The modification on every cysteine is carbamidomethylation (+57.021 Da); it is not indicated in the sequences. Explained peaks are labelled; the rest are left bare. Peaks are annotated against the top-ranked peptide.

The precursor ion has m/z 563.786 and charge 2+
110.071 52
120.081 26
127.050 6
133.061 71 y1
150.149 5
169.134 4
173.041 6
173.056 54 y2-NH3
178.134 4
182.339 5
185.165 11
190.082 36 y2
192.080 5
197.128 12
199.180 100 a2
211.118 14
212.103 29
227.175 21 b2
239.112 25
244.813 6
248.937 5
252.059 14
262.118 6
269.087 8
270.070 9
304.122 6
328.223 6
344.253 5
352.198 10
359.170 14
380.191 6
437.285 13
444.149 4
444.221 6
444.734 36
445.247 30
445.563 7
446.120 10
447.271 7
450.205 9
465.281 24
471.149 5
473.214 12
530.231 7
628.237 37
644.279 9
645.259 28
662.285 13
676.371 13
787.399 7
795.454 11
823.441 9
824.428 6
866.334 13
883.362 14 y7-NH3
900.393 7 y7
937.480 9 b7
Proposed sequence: ILRTLPY(ph)GN
Probability correct: 0.70
Close rivals: ILRT(ph)LPYGN, 0.20
Same sequence; the site is what is uncertain.

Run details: Sample species: Oryza sativa. The study asks how the rice NAC transcription factor ONAC023 is moved into the nucleus under drought and heat stress. Anti-FLAG immunoprecipitation followed by mass spectrometry was done on seedlings of a line overexpressing FLAG-tagged ONAC023 and on wild-type seedlings, after drought or heat stress, in two repeats, to find interacting proteins. Sample details: strain: Zhonghua 11 (japonica); material: seedlings; extract: anti-FLAG immunoprecipitation, in-gel trypsin digest. MS/MS acquired on LTQ Orbitrap Velos.